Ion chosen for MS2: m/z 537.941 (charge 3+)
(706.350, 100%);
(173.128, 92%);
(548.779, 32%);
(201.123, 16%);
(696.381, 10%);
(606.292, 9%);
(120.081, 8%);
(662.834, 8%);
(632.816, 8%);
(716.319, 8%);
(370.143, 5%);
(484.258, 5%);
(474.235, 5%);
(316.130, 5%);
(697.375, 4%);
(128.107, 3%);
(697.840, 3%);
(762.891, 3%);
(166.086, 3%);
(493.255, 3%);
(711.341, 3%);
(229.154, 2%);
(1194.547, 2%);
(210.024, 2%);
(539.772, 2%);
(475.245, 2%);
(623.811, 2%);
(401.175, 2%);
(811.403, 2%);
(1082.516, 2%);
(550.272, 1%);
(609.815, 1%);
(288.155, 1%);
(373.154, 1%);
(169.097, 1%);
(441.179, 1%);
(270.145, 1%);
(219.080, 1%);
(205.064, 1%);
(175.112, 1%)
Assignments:
y1: 166.086
y5: 696.381
y6: 811.403
y7++: 484.258
y8++: 548.779
y9++: 606.292
y10++: 662.834
y11++: 706.350
y12++: 762.891
b2: 201.123
b3: 288.155
y8-H2O++: 539.772
y9-NH3: 1194.547
y11-NH3++: 697.840
b3-H2O: 270.145
a2: 173.128
internal-DER: 401.175
immonium F: 120.081
Rank 1: SLSIDERDLRNFF
Posterior probability: 99%
Next best: n/a
Modified residues: none
Matched intensity: 83%
Backbone bonds with an ion: 9 of 12
From protein: RNA-binding protein 12B (RBM12B, Q8IXT5)
Protein's organism: Homo sapiens

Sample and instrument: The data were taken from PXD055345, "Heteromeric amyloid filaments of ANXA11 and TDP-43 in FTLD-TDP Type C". The sample was sourced from Homo sapiens. Conditions of this sample: material: prefrontal cortex, sarkosyl-insoluble filament extract; clinical group: FTLD-TDP type C; extract: sarkosyl-insoluble, chymotrypsin digest; fraction: 1. The peptides result from digestion with chymotrypsin. Spectra were acquired by HCD fragmentation; the instrument was Q Exactive Plus.